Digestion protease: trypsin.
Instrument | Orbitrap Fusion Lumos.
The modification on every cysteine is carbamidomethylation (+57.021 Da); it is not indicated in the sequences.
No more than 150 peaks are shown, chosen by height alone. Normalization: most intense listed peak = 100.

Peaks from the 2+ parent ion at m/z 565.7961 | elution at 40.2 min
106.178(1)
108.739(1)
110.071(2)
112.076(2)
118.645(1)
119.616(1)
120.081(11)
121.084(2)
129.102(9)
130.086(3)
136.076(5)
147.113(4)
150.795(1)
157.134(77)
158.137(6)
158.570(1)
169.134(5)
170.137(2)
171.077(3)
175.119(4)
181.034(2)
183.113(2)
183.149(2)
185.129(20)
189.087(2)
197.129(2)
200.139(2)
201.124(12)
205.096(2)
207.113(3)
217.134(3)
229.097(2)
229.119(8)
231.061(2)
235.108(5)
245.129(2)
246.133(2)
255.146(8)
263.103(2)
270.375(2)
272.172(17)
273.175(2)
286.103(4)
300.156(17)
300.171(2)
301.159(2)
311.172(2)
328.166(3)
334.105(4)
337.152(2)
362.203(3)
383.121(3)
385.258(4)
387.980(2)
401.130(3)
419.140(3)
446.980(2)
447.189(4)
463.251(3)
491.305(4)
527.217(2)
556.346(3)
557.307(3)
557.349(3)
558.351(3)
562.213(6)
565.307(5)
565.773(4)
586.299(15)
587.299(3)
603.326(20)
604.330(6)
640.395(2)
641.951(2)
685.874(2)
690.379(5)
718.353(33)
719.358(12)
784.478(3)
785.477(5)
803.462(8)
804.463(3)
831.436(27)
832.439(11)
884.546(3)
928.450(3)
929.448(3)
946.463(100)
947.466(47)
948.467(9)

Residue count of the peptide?
The peptide has 9 residues.

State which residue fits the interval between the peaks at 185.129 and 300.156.
Measured gap 115.027 versus residue mass 115.027: a match to aspartate (D).

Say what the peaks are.
a2 157.13, a2 13C 158.14, y1 175.12, b2 185.13, int. ID-CO 201.12, int. ID 229.12, y2-NH3 255.15, y2 272.17, y2 13C 273.18, b3 300.16, b3 13C 301.16, int. DW[Dioxidation] 334.11, y3 385.26, int. LDW[Dioxidation] 447.19, int. DLDW[Dioxidation] 562.21, y4-NH3 586.30, y4-NH3 13C 587.30, y4 603.33, y4 13C 604.33, y5 718.35, y5 13C 719.36, y6 831.44, y6 13C 832.44, y7-H2O 928.45, y7-H2O 13C 929.45, y7 946.46, y7 13C 947.47, y7 13C2 948.47

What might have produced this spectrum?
{"AIDLDW[Dioxidation]IPR": "high, 90%"}

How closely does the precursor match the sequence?
+0.8 ppm, based on a calculated m/z of 565.7957.

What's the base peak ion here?
The peak at m/z 946.463 is assigned to y7, which represents the last 7 residues (DLDWIPR), charge 1+.

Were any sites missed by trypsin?
Missed sites: 0.